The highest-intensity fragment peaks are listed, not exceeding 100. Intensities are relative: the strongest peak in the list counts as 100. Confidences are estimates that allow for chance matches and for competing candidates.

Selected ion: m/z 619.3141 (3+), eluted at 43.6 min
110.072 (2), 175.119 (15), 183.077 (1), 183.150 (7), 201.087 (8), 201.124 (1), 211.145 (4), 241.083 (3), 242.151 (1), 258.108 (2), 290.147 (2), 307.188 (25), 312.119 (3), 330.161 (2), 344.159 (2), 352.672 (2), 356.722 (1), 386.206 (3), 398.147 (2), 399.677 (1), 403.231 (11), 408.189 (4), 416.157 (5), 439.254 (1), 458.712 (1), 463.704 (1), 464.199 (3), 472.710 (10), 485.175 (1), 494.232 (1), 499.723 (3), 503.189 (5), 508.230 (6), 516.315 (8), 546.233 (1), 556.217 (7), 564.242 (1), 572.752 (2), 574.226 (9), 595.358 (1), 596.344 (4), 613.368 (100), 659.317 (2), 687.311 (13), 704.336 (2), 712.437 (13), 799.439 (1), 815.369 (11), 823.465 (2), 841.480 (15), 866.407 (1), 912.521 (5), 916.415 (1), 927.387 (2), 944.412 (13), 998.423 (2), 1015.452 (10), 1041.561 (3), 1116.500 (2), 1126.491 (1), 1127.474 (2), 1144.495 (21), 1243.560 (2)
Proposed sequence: DYHSALQEAEVPIIDR [0.99]
PTMs: none
Elemental formula: C81H126N22O28
Theoretical neutral mass: 1854.9112 Da
Precursor mass error: +5.0 ppm
Cleavages seen: 13 of 15
Source protein: Serine protease 48 (PRSS48, Q7RTY5)
Residues: 163-178
Observed mass: 1854.920 Da
Peak labels: y1 at 175.119, y2 at 290.147, y3 at 403.231, y4 at 516.315, y5 at 613.368, y5(2+) at 307.188, y6 at 712.437, y6(2+) at 356.722, y7 at 841.480, y8 at 912.521, y9 at 1041.561, b3 at 416.157, b4 at 503.189, b5 at 574.226, b6 at 687.311, b6(2+) at 344.159, b7 at 815.369, b7(2+) at 408.189, b8 at 944.412, b8(2+) at 472.710, b9 at 1015.452, b9(2+) at 508.230, b10 at 1144.495, b10(2+) at 572.752, b11 at 1243.560, y3-17 at 386.206, y5-18 at 595.358, y5-17 at 596.344, y7-18 at 823.465, b3-18 at 398.147, b4-18 at 485.175, b5-18 at 556.217, b7-17(2+) at 399.677, b8-17 at 927.387, b8-18(2+) at 463.704, b8-17(2+) at 464.199, b9-17 at 998.423, b10-18 at 1126.491, b10-17 at 1127.474, b10-17(2+) at 564.242, a5 at 546.233, a6 at 659.317, a8 at 916.415, a10 at 1116.500, int EA-18 at 183.077, int PI-28 at 183.150, int EA at 201.087, int PI at 211.145, int LQ at 242.151, int QE at 258.108, int EVPI at 439.254, imm H at 110.072

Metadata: The material is from Homo sapiens. Protease: trypsin. Method used for fragmentation: HCD.